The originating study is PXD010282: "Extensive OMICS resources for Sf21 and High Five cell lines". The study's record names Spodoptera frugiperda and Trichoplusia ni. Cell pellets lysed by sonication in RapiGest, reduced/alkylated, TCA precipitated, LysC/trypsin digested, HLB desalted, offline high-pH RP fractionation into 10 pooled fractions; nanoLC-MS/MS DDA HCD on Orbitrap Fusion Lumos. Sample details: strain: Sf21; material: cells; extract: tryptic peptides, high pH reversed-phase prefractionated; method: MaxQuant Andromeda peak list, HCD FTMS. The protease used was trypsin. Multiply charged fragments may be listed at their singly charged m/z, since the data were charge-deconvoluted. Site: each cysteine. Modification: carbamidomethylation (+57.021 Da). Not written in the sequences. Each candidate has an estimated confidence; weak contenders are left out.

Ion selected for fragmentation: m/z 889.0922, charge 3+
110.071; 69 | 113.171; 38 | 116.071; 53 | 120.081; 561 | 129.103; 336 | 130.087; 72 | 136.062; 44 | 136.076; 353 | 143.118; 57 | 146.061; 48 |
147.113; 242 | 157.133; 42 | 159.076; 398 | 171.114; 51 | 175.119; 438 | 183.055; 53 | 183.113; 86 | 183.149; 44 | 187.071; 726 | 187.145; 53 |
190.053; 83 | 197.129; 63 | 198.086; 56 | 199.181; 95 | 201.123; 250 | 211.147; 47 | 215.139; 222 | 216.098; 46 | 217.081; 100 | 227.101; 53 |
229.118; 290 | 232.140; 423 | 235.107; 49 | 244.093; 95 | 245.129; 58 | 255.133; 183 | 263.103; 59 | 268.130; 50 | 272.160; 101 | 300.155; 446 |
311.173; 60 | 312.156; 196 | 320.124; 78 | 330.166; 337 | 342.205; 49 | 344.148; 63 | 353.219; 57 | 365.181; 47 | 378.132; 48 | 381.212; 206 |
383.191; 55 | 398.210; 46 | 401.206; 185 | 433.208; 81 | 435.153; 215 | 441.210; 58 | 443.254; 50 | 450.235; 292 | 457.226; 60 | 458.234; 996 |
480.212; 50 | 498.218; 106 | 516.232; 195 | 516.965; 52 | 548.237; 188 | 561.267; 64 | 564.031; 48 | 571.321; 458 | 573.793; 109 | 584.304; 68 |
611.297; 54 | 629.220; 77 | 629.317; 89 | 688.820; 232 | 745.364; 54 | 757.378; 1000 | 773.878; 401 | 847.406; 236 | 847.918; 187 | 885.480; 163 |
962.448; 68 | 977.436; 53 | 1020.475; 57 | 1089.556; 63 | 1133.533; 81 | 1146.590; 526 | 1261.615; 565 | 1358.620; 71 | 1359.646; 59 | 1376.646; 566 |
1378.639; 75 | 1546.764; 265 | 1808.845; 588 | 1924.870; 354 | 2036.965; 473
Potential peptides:
  DALTDLLDDFGIDDGGFKGELPEGR	near certain
Chemical formula: C116H177N29O43; Calculated mass: 2664.2555 Da; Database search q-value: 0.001; Measured neutral mass: 2664.255 Da; Residues the ladder does not order: D1-A2, G16-F17, G19-E20, P22-E23
What each peak is: Imm-F 120.08; GI-CO internal 143.12; a2 159.08; GI internal 171.11; y1 175.12; b2 187.07; LT-CO internal 187.15; LT-H2O internal 197.13; DL-CO internal 201.12; LT internal 215.14; TD internal 217.08; PE internal 227.10; DL internal 229.12; y2 232.14; DF-CO internal 235.11; DF internal 263.10; a3 272.16; b3 300.16; LTD-H2O internal 312.16; DFG internal 320.12; LTD internal 330.17; DLL internal 342.21; LDD internal 344.15; DDF internal 378.13; b4-H2O 383.19; b4 401.21; DFGI internal 433.21; DDFG internal 435.15; y4-NH3 441.21; DLLD internal 457.23; y4 458.23; b5-H2O 498.22; b5 516.23; y5 571.32; y11 2+ 573.79; b6-H2O 611.30; b6 629.32; y13 2+ 688.82; y14 2+ 745.36; y7 757.38; y15 2+ 773.88; y16 2+ 847.41; y8 885.48; y18 2+ 962.45; y10 1089.56; y11 1146.59; y12 1261.62; y13-H2O 1358.62; y13 1376.65; y15 1546.76; y17 1808.85; y19 2036.97